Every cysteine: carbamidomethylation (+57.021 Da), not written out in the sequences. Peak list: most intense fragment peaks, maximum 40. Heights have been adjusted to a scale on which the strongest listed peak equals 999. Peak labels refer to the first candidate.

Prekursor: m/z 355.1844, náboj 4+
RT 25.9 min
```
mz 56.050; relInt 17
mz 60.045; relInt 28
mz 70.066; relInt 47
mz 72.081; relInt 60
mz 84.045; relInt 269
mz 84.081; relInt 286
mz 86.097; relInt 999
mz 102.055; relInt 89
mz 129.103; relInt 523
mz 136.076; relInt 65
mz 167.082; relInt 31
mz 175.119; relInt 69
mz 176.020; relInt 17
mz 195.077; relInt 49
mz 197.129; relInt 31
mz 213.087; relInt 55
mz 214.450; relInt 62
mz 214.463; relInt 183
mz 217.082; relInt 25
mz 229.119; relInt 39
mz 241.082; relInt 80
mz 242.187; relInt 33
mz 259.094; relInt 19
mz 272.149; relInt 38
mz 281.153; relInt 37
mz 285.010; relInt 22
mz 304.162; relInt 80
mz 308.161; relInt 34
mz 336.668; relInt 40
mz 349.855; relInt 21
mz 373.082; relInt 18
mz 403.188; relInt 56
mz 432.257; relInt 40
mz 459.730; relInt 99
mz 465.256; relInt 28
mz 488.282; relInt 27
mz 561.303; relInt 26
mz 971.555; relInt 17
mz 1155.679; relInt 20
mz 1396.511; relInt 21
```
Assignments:
* 175.119 = y1 +R
* 304.162 = y2 +E
* 432.257 = y3 +K
* 561.303 = y4 +E
* 281.153 = y4++
* 403.188 = y6++ +DE
* 459.730 = y7++ +L
* 259.094 = b2 +EE
* 272.149 = y4-H2O++
* 336.668 = y5-H2O++
* 241.082 = b2-H2O
* 102.055 = a1
* 229.119 = internal LD
* 242.187 = internal LK
* 84.045 = Imm-E-H2O
* 84.081 = Imm-K-NH3
* 86.097 = Imm-L/I
Putative peptide: EELKLDEEKER
Confidence in the match: secure, 99%
Mods: none
Molecular formula: C59H100N16O24
Calculated monoisotopic mass: 1416.7096 Da
Precursor error: -0.8 ppm
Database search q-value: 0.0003
Protein match: Aminopeptidase 2 (CNAG_04009, J9VLP9)
Location: 157-167
Observed mass: 1416.708 Da
Order not fixed by the main ion series: L3-K4, D6-E7

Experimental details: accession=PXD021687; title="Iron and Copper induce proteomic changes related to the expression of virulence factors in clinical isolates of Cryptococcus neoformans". Organism: Cryptococcus neoformans VNI. Peptides were produced with trypsin as the protease. These spectra were measured on Q Exactive HF.